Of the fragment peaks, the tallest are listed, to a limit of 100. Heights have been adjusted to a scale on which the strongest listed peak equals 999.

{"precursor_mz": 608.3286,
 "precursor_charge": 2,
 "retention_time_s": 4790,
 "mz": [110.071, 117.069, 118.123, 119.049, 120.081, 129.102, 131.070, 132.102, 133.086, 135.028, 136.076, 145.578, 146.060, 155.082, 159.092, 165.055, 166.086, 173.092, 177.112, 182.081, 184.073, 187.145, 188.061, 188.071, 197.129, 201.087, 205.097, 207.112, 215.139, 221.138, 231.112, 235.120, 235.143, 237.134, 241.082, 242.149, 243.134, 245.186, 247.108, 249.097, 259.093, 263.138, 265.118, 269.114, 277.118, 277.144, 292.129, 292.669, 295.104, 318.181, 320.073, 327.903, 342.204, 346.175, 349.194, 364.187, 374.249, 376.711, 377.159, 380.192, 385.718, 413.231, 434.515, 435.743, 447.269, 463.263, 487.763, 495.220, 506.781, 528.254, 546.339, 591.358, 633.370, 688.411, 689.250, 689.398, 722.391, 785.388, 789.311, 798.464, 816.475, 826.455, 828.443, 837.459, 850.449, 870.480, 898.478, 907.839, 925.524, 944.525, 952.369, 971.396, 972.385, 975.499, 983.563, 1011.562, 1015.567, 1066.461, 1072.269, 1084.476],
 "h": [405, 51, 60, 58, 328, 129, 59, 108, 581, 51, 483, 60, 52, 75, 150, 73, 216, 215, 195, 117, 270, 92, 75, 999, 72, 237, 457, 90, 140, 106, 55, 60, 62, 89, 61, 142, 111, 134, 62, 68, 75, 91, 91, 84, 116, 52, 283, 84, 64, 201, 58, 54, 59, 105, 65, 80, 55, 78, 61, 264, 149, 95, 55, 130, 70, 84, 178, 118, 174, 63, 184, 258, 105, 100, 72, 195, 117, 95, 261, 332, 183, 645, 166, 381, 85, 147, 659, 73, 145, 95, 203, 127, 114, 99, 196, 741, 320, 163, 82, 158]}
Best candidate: AEAQQRTLLW [99%]
Modified residues: none | Elemental formula: C54H86N16O16 | Error: +1.5 ppm | Cleavages seen: 7 of 9 | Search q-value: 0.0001 | Protein: Caspase recruitment domain-containing protein 10 (CARD10, Q9BWT7) | Location: 664-673 | Taxon: Homo sapiens | Neutral mass: 1214.643 Da | Order not fixed by the main ion series: A1-E2, R6-T7
Ion assignments: 159.09 is imm(W); 173.09 is a2; 201.09 is b2; 205.10 is y1; 318.18 is y2; 688.41 is y5; 785.39 is b7; 798.46 is y6-H2O; 816.48 is y6; 870.48 is a8; 898.48 is b8; 944.53 is y7; 983.56 is a9; 1011.56 is b9; 1015.57 is y8
Likely co-fragmented peptide: LEHPVLHVSW, 2+, precursor 608.83. Ions: 243.13 is b2; 292.13 is y2; 380.19 is b3; 528.25 is y4; 689.40 is b6; 826.46 is b7; 837.46 is y7; 925.52 is b8

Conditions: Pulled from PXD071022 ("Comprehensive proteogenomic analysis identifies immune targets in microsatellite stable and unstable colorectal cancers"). Material from Homo sapiens was analysed. Recorded for this sample: material: primary tumor tissue (sigmoid colon); clinical group: colon adenocarcinoma; extract: HLA class I peptides (W6/32 immunoprecipitation). The workflow contained no protease digestion step. Instrument for these spectra: Orbitrap Ascend.